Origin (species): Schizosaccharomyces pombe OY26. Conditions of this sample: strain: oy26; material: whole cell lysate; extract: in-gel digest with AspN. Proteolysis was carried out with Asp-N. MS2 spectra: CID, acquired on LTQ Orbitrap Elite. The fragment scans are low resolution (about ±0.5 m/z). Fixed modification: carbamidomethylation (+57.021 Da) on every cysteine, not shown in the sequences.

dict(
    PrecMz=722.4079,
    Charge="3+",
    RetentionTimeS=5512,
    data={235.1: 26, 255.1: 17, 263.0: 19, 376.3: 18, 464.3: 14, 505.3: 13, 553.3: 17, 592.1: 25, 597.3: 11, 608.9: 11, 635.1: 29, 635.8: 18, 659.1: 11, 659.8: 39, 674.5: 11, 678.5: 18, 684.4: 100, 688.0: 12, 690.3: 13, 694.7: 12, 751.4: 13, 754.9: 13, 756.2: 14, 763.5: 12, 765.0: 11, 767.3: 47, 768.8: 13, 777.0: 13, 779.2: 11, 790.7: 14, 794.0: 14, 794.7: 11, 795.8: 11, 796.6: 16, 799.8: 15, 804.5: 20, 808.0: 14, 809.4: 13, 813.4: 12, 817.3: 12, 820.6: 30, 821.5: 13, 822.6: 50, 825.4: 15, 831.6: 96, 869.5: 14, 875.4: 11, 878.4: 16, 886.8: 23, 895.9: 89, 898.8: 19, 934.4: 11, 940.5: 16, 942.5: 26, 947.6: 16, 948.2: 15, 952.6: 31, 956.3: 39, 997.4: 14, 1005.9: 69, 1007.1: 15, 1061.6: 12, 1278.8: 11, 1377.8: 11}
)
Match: DFLEQSKTRPLVLINGVVH
ID confidence: 0.99
Other possibilities: nothing close
PTMs: none; Elemental formula: C98H161N27O28; Explained intensity: 38%; Cleavages seen: 12 of 18; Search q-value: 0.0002; Source protein: Probable acyl-CoA desaturase (SPCC1281.06c, O94523); Species: Schizosaccharomyces pombe; Stretches of unproven order: S6-K7, P10-V12, L13-N15, G16-V17
What each peak is:
a2: 235.1
y2: 255.1
b2: 263.0
b3 or y7²⁺: 376.3
b4: 505.3
b9²⁺: 553.3
y11²⁺: 608.9
y12²⁺: 659.8
y18³⁺: 684.4
y7: 751.4
y14²⁺: 767.3
b15²⁺: 878.4
y16²⁺: 895.9
b17²⁺: 956.3
b18²⁺: 1005.9